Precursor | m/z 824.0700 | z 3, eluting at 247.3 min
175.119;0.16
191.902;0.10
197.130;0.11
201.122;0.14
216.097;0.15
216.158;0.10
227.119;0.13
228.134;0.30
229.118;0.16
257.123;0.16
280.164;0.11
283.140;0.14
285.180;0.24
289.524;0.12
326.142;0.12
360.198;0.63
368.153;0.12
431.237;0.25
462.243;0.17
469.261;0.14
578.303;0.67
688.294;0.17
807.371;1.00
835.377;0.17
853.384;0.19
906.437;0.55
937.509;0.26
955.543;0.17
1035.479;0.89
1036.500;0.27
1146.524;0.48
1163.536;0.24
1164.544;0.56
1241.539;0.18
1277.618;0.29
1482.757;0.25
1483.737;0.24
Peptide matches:
  FSQQQSFVQILQ(+0.98)EVNDFAGQR: fair, 75%
  FSQQQSFVQ(+0.98)ILQEVNDFAGQR: speculative, 15%
Protein: Cdc42-interacting protein 4 (TRIP10, Q15642)
Position in protein: 67-87
Precursor neutral mass: 2469.188 Da
Assignments for the leading candidate:
- y1, 175.119
- int. EV-CO, 201.122
- int. SQ, 216.097
- int. VQ, 228.134
- int. EV, 229.118
- int. QQ, 257.123
- y3, 360.198
- y4, 431.237
- y5, 578.303
- b6-H2O, 688.294
- y7, 807.371
- b7-H2O, 835.377
- b7, 853.384
- y8, 906.437
- y9, 1035.479
- y10-H2O, 1146.524
- y10, 1164.544
- y11, 1277.618

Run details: Organism(s): Homo sapiens. Conditions of this sample: material: colon mucosa biopsy (sigmoid); clinical group: healthy control; method: nanoLC C18, Q Exactive Plus, positive DDA, label-free. The digestion used trypsin. Peptides were fragmented with HCD.